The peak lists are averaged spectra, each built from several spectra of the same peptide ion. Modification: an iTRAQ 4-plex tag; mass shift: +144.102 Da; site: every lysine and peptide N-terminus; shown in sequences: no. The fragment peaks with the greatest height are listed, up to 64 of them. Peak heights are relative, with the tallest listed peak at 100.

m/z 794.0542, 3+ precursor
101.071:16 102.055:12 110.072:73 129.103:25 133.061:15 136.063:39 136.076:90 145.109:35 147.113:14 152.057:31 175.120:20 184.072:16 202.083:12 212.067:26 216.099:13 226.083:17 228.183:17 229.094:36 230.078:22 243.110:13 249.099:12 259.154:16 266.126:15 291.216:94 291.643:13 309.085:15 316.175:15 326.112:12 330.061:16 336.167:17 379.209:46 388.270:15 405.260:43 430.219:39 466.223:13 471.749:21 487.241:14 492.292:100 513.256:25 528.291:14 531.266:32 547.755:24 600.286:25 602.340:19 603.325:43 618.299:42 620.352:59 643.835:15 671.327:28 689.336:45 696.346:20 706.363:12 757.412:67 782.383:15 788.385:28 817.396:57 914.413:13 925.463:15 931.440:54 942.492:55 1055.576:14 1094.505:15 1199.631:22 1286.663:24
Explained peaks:
291.216 y(1)
405.260 y(2)
492.292 y(3)
620.352 y(4)
757.412 y(5)
379.209 y(5)++
942.492 y(7)
471.749 y(7)++
1055.576 y(8)
528.291 y(8)++
1199.631 y(10)
1286.663 y(11)
643.835 y(11)++
782.383 y(13)++
316.175 b(2)
430.219 b(3)
531.266 b(4)
618.299 b(5)
689.336 b(6)
817.396 b(7)
931.440 b(8)
1094.505 b(9)
602.340 y(4)-H2O
603.325 y(4)-NH3
513.256 b(4)-H2O
600.286 b(5)-H2O
671.327 b(6)-H2O
914.413 b(8)-NH3
788.385 precursor-NH3+++
184.072 internal SN-H2O
202.083 internal SN
216.099 internal NT
229.094 internal NN
243.110 internal QN
266.126 internal QH
101.071 imm. Q
110.072 imm. H
136.076 imm. Y
145.109 whole tag
Assignment: GNNTSAQNYSGSLGQHQSNK
Assignment confidence: 99%
Modifications: only the fixed ones | Intensity explained: 75% | Bond coverage: 16 of 19

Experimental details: This one is from Plasmodium falciparum. How were the ions fragmented? By HCD.